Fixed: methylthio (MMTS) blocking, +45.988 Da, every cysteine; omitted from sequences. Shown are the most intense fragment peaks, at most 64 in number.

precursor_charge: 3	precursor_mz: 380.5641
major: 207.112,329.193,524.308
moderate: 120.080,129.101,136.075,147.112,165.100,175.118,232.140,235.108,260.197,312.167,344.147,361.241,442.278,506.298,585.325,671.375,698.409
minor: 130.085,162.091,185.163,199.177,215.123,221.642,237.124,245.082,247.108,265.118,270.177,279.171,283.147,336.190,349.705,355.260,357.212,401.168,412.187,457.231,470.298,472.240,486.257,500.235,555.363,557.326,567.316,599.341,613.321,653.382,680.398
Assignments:
175.118 → y1 +R
232.140 → y2 +G
329.193 → y3 +P
165.100 → y3++
442.278 → y4 +L
221.642 → y4++
555.363 → y5 +L
357.212 → b3 +LKD
486.257 → b4 +E
585.325 → b5 +V
698.409 → b6 +L
349.705 → b6++
312.167 → y3-NH3
567.316 → b5-H2O
680.398 → b6-H2O
557.326 → a5
344.147 → internal DEV
457.231 → internal DEVL
472.240 → internal KDEV
Sequence: LKDEVLLPGR, probability 0.99
Mass error: -0.5 ppm
Share of listed intensity explained: 37%
Bond coverage: 7 of 9
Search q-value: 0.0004
Protein match: glutathione transferase (HPBE_LOCUS24665, A0A183GPP6)
Location: 131-140
Measured neutral mass: 1138.670 Da
Order taken from the database: L1-D3

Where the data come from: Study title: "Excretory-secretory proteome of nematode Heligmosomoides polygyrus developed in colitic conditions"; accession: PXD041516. The sample derives from Heligmosomoides polygyrus bakeri. The study compares the excretory-secretory proteins of Heligmosomoides polygyrus bakeri fourth-stage larvae, males and females, that developed in mice with dextran sulphate sodium-induced colitis or in untreated control mice. Larvae were collected six days after infection, cultured by sex, and their secreted proteins identified by LC-MS/MS. Conditions of this sample: material: excretory-secretory products; time: L4 stage (6 days post infection). The protein sample was treated with trypsin for digestion. Spectra were acquired on LTQ Orbitrap Elite.